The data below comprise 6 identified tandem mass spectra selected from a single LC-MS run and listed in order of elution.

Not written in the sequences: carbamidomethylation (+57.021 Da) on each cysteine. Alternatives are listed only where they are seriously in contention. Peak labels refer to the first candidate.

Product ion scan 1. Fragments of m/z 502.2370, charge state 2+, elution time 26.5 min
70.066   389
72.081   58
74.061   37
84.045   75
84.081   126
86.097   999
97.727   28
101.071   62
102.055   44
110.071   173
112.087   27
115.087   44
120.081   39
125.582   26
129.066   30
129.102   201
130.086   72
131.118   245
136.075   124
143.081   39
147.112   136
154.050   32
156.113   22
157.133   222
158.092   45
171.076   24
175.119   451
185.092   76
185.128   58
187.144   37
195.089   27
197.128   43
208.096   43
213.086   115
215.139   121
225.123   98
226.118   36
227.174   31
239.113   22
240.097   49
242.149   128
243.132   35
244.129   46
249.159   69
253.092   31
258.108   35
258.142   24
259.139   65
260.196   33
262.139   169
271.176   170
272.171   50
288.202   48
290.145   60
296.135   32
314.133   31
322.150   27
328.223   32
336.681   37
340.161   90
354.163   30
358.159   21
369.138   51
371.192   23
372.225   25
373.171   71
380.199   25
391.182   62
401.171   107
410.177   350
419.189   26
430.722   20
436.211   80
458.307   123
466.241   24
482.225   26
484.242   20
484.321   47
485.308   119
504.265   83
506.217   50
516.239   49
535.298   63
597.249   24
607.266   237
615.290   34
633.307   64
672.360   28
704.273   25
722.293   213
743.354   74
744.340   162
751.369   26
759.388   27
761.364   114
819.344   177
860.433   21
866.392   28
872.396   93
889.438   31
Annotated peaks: 86.097 immonium L/I, 175.119 y1, 70.066 immonium P, 410.177 y7^2+, 607.266 y5, 157.133 a2, 722.293 y6, 819.344 y7, 84.045 immonium E-H2O, 290.145 y2, 185.128 b2, 506.217 y4, 158.092 y1-NH3, 102.055 immonium E, 74.061 immonium T, 314.133 internal-PDT, 112.087 immonium R-NH3, 419.189 y3
Putative peptide: ALPDTSEDR
Conf.: 99%

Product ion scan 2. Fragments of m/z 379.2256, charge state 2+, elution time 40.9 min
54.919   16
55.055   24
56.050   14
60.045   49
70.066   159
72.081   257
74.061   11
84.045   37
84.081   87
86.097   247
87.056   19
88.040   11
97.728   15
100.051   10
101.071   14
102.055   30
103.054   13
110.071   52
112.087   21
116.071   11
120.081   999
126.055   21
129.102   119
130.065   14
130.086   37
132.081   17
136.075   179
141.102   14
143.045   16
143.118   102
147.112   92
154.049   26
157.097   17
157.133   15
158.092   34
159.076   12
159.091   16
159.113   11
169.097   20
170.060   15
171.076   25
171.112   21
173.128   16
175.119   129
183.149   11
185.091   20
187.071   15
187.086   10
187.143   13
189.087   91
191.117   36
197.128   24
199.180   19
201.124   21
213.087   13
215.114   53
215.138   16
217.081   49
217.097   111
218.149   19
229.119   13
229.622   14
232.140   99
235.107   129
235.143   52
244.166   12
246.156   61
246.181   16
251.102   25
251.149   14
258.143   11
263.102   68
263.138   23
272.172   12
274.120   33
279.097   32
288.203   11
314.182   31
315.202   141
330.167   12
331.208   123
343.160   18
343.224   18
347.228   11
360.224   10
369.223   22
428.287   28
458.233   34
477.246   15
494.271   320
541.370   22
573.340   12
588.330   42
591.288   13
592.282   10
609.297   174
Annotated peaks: 86.097 immonium L/I, 70.066 immonium P, 315.202 y3, 129.102 y1-H2O, 147.112 y1, 189.087 a2, 84.081 immonium K-NH3, 60.045 a1, 217.081 b2, 130.086 y1-NH3, 84.045 immonium E-H2O, 102.055 immonium E, 428.287 y4, 541.370 y5, 201.124 y2-NH3, 218.149 y2, 330.167 b3
Putative peptide: SELLPAK
Conf.: 95%

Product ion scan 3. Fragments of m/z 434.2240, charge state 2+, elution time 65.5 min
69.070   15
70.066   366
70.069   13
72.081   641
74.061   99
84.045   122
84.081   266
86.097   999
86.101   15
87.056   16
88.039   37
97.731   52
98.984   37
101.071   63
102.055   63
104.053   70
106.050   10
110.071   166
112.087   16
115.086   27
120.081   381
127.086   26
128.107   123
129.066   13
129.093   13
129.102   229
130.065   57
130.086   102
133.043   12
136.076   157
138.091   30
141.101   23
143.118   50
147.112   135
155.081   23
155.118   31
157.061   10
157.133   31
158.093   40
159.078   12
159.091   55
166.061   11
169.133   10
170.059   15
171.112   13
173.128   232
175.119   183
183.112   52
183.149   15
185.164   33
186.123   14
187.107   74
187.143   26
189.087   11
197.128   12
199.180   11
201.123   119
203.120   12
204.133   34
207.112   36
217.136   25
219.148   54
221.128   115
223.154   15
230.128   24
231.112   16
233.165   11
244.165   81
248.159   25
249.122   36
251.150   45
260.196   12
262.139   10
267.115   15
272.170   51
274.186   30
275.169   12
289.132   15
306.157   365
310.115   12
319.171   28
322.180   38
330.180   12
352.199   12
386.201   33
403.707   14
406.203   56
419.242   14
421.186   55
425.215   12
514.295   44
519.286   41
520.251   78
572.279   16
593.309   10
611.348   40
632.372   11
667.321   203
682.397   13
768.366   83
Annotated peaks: 72.081 immonium V, 120.081 immonium F, 306.157 y2, 173.128 a2, 667.321 y5, 175.119 y1, 201.123 b2, 74.061 immonium T, 768.366 y6, 520.251 y4, 104.053 immonium M, 421.186 y3, 183.112 b2-H2O, 158.093 y1-NH3, 88.039 immonium D, 112.087 immonium R-NH3, 289.132 y2-NH3, 330.180 b3-H2O, 425.215 precursor-H2O^2+
Putative peptide: VTFVDMR
Conf.: 99%

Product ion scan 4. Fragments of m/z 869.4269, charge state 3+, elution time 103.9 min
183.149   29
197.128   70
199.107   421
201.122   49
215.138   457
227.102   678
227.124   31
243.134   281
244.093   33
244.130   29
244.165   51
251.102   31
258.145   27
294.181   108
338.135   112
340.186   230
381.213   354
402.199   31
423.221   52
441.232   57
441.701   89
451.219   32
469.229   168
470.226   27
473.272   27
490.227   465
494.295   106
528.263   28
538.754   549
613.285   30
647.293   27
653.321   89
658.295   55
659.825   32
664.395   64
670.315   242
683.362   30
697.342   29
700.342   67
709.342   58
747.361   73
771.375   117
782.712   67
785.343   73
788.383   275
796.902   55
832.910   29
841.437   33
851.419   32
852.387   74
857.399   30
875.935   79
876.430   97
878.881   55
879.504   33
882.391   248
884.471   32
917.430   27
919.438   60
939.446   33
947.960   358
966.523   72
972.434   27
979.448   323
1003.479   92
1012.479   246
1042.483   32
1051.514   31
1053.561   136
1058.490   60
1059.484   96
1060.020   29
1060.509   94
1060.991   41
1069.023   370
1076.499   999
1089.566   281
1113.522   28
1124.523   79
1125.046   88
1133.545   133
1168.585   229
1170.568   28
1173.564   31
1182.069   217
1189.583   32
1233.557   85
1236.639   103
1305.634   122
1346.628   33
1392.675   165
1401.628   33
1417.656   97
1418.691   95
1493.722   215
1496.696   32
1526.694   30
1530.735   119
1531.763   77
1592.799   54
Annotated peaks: 1076.499 y10, 538.754 y10^2+, 490.227 y9^2+, 979.448 y9, 882.391 y8, 670.315 y6, 1059.484 y10-NH3, 441.701 y8^2+, 1233.557 b12, 785.343 y7, 700.342 b14-H2O^2+, 1058.490 y10-H2O, 709.342 b14^2+, 244.093 b3-H2O, 1346.628 b13, 1189.583 y11, 857.399 b9-H2O, 647.293 b7
Putative peptide: SSSTGNLLDKDDLALPPPDYGTSSR
Conf.: 90%

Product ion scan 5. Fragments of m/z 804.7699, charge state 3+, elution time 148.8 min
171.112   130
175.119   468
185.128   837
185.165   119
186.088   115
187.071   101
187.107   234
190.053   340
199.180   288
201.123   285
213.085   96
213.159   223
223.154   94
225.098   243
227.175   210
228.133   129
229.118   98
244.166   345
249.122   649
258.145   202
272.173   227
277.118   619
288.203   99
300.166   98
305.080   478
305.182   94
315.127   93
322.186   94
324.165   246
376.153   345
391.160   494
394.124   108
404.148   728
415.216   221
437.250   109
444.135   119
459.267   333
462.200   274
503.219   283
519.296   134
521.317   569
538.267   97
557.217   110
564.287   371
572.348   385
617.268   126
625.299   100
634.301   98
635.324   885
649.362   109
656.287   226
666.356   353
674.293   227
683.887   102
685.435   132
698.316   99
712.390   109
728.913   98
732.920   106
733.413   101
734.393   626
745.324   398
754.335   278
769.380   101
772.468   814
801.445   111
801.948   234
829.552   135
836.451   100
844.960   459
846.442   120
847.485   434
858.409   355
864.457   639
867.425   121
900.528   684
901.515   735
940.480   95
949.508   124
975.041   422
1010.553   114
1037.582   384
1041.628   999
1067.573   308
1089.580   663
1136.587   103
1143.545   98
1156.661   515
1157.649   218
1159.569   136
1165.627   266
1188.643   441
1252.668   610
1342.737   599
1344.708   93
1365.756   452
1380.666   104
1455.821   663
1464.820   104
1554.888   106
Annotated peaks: 1041.628 y10, 185.128 b2, 1455.821 y13, 1342.737 y12, 521.317 y10^2+, 1156.661 y11, 201.123 y2-NH3, 415.216 internal-SDLV, 258.145 internal-VSA, 829.552 y8, 228.133 internal-AVG, 1554.888 y14, 305.182 y3
Putative peptide: IAVGSDSDLVIWDPDALKIVSAK
Conf.: 90%

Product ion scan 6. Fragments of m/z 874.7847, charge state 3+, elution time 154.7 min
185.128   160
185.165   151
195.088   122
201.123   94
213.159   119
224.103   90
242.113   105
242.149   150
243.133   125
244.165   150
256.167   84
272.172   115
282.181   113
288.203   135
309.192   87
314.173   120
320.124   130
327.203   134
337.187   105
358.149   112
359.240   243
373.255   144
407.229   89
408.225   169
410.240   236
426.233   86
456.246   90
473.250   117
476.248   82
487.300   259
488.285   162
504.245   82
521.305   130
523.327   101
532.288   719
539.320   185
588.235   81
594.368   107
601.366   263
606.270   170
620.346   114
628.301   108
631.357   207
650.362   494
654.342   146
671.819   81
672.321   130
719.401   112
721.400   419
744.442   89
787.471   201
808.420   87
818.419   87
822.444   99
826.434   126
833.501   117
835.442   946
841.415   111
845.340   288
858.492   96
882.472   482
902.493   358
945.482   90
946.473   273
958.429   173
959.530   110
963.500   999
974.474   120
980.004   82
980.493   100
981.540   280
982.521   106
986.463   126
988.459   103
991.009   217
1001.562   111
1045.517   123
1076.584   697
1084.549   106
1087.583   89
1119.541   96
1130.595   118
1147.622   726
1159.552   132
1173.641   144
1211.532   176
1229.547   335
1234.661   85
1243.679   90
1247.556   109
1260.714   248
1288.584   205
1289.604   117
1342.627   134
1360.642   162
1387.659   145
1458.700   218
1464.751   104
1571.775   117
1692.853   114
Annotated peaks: 1147.622 b11-NH3, 1458.700 y14, 991.009 y19^2+, 1288.584 y12, 1387.659 y13, 1159.552 y11, 1045.517 y10, 1571.775 y15, 841.415 y8, 628.301 y5, 456.246 b5, 256.167 b3
Putative peptide: AALEAWPALQIAVENGFGGVHSQEK
Conf.: 90%

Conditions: Sample source (organism): Mus musculus. Sample conditions: material: whole brain; genotype: wild type (Grb2 fl/fl control). Digestion: trypsin. Acquired on Q Exactive Plus with HCD.